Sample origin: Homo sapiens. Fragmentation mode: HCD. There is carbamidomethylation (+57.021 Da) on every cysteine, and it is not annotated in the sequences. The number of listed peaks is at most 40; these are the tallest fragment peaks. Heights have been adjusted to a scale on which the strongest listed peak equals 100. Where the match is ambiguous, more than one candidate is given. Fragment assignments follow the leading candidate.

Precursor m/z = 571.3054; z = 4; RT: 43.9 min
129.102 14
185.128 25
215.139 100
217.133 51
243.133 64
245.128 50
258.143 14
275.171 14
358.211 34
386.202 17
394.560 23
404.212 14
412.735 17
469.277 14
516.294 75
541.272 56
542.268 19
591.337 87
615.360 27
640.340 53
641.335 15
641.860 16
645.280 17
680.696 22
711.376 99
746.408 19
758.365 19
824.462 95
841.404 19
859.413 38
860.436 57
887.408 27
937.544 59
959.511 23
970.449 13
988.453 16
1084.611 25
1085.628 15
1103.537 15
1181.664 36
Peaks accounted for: 275.17 = y2 | 404.21 = y3 | 541.27 = y4 | 640.34 = y5 | 711.38 = y6 | 824.46 = y7 | 412.74 = y7^2 | 937.54 = y8 | 469.28 = y8^2 | 1084.61 = y9 | 1181.66 = y10 | 591.34 = y10^2 | 394.56 = y10^3 | 641.86 = y11^2 | 680.70 = y18^3 | 243.13 = b2 | 758.37 = b7 | 887.41 = b8 | 129.10 = y1-H2O | 258.14 = y2-NH3 | 386.20 = y3-H2O | 542.27 = b10-H2O^2 | 215.14 = a2 | 859.41 = a8 | 185.13 = int(LA) | 217.13 = int(PF-CO) | 245.13 = int(PF) | 358.21 = int(PFL)
Proposed peptides:
1. IESANKDELTPFLLAVHEQK (confidence 0.99)
Modifications: none
Calculated monoisotopic mass: 2281.1954 Da
Precursor error: -1.3 ppm
Matched intensity: 78%
Bond coverage: 13 of 19
Measured neutral mass: 2281.192 Da
Order not shown by the fragments: I1-E2, S3-D7, Q19-K20